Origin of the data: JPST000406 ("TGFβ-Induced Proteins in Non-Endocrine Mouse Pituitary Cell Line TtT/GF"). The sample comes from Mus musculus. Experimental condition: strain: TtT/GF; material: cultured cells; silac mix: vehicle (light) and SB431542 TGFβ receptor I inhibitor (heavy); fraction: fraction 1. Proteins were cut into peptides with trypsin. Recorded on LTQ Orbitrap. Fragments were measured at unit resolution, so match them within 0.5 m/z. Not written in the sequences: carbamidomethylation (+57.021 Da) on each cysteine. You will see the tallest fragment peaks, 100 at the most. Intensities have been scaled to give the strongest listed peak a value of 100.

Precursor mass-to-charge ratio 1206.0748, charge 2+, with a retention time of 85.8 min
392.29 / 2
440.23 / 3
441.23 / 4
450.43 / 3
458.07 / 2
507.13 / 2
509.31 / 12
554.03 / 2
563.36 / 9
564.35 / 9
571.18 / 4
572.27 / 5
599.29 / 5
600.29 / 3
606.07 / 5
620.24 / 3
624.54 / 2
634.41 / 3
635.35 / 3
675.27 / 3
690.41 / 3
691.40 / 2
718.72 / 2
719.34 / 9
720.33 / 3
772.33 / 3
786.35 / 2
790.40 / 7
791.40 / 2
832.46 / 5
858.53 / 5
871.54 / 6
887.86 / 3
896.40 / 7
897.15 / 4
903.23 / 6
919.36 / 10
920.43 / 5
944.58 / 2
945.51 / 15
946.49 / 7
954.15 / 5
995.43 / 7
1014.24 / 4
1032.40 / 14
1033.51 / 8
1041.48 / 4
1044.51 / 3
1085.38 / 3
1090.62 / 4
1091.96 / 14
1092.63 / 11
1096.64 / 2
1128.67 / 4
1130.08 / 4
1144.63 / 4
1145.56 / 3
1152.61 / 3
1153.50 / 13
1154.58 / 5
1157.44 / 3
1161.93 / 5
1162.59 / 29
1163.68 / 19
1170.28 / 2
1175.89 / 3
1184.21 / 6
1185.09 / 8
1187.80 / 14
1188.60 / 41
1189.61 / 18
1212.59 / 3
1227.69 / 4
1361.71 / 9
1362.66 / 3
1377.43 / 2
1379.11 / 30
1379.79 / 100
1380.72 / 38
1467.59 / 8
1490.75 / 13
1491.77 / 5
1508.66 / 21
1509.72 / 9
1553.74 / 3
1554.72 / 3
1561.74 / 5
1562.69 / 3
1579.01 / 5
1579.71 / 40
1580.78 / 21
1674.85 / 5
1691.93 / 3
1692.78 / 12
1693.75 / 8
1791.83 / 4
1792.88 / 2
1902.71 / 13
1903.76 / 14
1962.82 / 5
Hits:
1. IDFEDVIAEPEGTHSFDGIWK(+6) [secure]
Mods: a heavy SILAC label on K21
Calculated monoisotopic mass: 2410.1424 Da
Share of listed intensity explained: 51%
Cleavages seen: 11 of 20
Organism: Mus musculus
Ion assignments: 509.31 (y4); 858.53 (y7); 995.43 (y8); 1096.64 (y9); 1153.50 (y10); 1379.79 (y12); 690.41 (y12^2); 1508.66 (y13); 1579.71 (y14); 790.40 (y14^2); 1692.78 (y15); 1791.83 (y16); 896.40 (y16^2); 1091.96 (y19^2); 620.24 (b5); 719.34 (b6); 832.46 (b7); 1032.40 (b9); 1553.74 (b14); 1902.71 (b17); 1490.75 (y13-18); 1561.74 (y14-18); 1674.85 (y15-18); 720.33 (b6 13C); 1033.51 (b9 13C); 1154.58 (y10 13C); 1380.72 (y12 13C); 1491.77 (y13-18 13C); 1509.72 (y13 13C); 1554.72 (b14 13C); 1580.78 (y14 13C); 1693.75 (y15 13C); 1792.88 (y16 13C); 1903.76 (b17 13C)